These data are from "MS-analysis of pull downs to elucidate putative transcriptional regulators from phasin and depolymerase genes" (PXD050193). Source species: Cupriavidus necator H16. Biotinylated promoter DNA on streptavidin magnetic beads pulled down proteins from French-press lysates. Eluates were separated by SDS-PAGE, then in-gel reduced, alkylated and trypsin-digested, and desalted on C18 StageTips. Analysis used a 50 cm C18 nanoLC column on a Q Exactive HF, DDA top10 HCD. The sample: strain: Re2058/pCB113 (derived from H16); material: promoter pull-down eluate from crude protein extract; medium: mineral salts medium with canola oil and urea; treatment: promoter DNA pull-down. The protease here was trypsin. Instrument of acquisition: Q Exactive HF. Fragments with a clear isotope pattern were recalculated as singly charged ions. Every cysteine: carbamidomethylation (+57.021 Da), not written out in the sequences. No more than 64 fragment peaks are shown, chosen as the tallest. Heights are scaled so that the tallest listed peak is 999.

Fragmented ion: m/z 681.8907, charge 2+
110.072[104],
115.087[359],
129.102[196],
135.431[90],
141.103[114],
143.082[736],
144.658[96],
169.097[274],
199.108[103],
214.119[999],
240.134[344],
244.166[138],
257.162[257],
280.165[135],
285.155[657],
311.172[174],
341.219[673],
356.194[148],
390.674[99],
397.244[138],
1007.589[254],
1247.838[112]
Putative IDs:
- AAAAAPTVVAAQPPK | 90%
PTMs: none | Theoretical neutral mass: 1361.7667 Da | Error: +0.1 ppm | Bonds covered: 6 of 14 | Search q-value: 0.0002 | Protein match: Pilus assembly protein FimV (fimV, Q0K8H2) | Protein positions: 433-447 | Species: Cupriavidus necator | Order not shown by the fragments: P6-Q12, P14-K15
What each peak is:
110.072[104] = ?,
115.087[359] = a2,
129.102[196] = y1-H2O,
135.431[90] = ?,
141.103[114] = AP-CO internal,
143.082[736] = b2,
144.658[96] = ?,
169.097[274] = AP internal,
199.108[103] = PT internal,
214.119[999] = b3,
240.134[344] = AAP internal,
244.166[138] = y2,
257.162[257] = a4,
280.165[135] = ?,
285.155[657] = b4,
311.172[174] = AAAP internal,
341.219[673] = y3,
356.194[148] = b5,
390.674[99] = ?,
397.244[138] = PTVV internal,
1007.589[254] = y10,
1247.838[112] = ?